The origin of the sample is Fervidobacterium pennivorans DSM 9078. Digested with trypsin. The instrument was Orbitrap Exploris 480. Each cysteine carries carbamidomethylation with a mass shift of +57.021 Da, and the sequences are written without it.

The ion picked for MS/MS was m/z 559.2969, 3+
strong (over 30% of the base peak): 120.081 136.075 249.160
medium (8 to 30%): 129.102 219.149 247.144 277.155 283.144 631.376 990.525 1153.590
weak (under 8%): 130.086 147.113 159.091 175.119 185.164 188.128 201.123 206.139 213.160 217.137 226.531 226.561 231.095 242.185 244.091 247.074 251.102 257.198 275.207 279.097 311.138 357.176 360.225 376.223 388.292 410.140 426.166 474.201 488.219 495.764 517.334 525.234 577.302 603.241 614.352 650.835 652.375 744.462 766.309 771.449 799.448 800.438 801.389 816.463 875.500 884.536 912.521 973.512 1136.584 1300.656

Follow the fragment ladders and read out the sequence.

For precursor m/z 559.2969 and charge 3+: neutral mass 1674.869 Da.

From the C-terminus, the y series, with water plus one proton (19.018) as its origin:
y1 147.113: +128.095 = K
y2 275.207: +128.094 = K
y3 388.292: +113.085 = L/I
y4 517.334: +129.042 = E
y5 631.376: +114.042 = N
y6 744.462: +113.086 = L/I
y7 875.500: +131.038 = M
y8 990.525: +115.025 = D
y9 1153.590: +163.065 = Y
y10 1300.656: +147.066 = F
From the last y ion up to MH+: 375.22 = a gap (residues unknown)

The b series goes from the N-terminus, and its starting value is a proton (1.007):
b2 277.155: +276.148 = a gap consistent with L/I + Y
b3 376.223: +99.068 = V

From these steps alone: <276.148>VFYDMLNELKK. Any L could be I.

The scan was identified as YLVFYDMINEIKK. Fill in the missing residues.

276.148 Da is YL, whose residues add up to 276.147.
Its calculated mass is 1674.869 Da, and the precursor gives 1674.869.

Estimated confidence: 0.99
Identified fragments: 147.113 = y(1), 275.207 = y(2), 388.292 = y(3), 517.334 = y(4), 631.376 = y(5), 744.462 = y(6), 875.500 = y(7), 990.525 = y(8), 495.764 = y(8)^2, 1153.590 = y(9), 577.302 = y(9)^2, 1300.656 = y(10), 650.835 = y(10)^2, 277.155 = b(2), 376.223 = b(3), 129.102 = y(1)-18, 130.086 = y(1)-17, 257.198 = y(2)-18, 614.352 = y(5)-17, 249.160 = a(2), 185.164 = internal LV-28, 213.160 = internal LV, 219.149 = internal VF-28, 242.185 = internal IK, 244.091 = internal NE, 247.074 = internal DM, 247.144 = internal VF, 251.102 = internal YD-28, 279.097 = internal YD, 283.144 = internal FY-28, 311.138 = internal FY, 357.176 = internal INE, 360.225 = internal LVF, 410.140 = internal YDM, 426.166 = internal FYD, 474.201 = internal DMIN, 488.219 = internal MINE, 525.234 = internal VFYD, 120.081 = imm(F), 136.075 = imm(Y)